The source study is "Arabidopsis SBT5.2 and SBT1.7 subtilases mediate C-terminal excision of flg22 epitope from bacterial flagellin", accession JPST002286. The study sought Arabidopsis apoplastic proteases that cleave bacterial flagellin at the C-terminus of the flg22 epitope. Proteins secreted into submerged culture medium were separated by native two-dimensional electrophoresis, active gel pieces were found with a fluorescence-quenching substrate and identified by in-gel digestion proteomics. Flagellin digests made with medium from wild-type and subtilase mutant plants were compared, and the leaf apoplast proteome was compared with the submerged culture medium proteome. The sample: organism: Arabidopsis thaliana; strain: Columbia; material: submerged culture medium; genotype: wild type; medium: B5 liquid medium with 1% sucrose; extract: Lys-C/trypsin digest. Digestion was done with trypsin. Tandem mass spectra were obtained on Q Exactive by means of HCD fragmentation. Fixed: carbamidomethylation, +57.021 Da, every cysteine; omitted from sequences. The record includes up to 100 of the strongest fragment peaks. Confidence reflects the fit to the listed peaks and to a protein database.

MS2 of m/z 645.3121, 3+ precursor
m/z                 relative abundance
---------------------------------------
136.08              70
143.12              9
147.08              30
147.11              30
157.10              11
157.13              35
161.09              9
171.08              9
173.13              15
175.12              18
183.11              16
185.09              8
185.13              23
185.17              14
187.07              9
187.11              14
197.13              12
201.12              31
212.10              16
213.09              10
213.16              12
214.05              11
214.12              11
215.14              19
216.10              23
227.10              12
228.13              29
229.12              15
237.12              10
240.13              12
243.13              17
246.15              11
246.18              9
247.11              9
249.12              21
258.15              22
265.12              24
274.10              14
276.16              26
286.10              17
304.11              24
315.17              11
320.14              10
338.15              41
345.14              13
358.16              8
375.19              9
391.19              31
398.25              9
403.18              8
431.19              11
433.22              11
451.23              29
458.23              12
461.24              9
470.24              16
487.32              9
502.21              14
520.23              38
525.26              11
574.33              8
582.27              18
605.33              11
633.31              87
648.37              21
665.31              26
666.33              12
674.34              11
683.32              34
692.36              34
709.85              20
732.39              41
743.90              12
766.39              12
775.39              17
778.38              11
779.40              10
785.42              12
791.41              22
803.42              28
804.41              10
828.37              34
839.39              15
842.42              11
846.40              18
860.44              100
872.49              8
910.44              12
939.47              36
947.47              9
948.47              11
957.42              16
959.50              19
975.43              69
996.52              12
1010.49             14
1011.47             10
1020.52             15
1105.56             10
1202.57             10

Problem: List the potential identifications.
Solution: {"EAHIMTYEVGAVLEDEK": 0.99}

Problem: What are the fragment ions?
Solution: 147.11 -> y1 +K, 276.16 -> y2 +E, 391.19 -> y3 +D, 520.23 -> y4 +E, 633.31 -> y5 +L, 732.39 -> y6 +V, 803.42 -> y7 +A, 860.44 -> y8 +G, 959.50 -> y9 +V, 338.15 -> b3 +EAH, 451.23 -> b4 +I, 582.27 -> b5 +M, 683.32 -> b6 +T, 975.43 -> b8 +YE, 1202.57 -> b11 +VGA, 258.15 -> y2-H2O, 502.21 -> y4-H2O, 320.14 -> b3-H2O, 433.22 -> b4-H2O, 665.31 -> b6-H2O, 828.37 -> b7-H2O, 957.42 -> b8-H2O, 157.10 -> int. VG, 185.17 -> int. VL-CO, 201.12 -> int. EV-CO, 213.16 -> int. VL, 215.14 -> int. LE-CO, 228.13 -> int. VGA, 229.12 -> int. EV, 237.12 -> int. TY-CO, 243.13 -> int. LE, 247.11 -> int. TY-H2O, 265.12 -> int. TY, 358.16 -> int. LED, 136.08 -> immonium Y

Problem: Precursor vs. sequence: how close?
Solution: Calculated m/z 645.3119 implies an error of +0.3 ppm.

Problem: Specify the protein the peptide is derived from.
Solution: Uncharacterized protein At4g14100 (At4g14100, Q67YC9, Arabidopsis thaliana), residues 157 to 173 (shared; other genes: 1).

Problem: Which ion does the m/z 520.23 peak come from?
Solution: m/z 520.23 is y4: the last 4 residues (EDEK), charge 1+.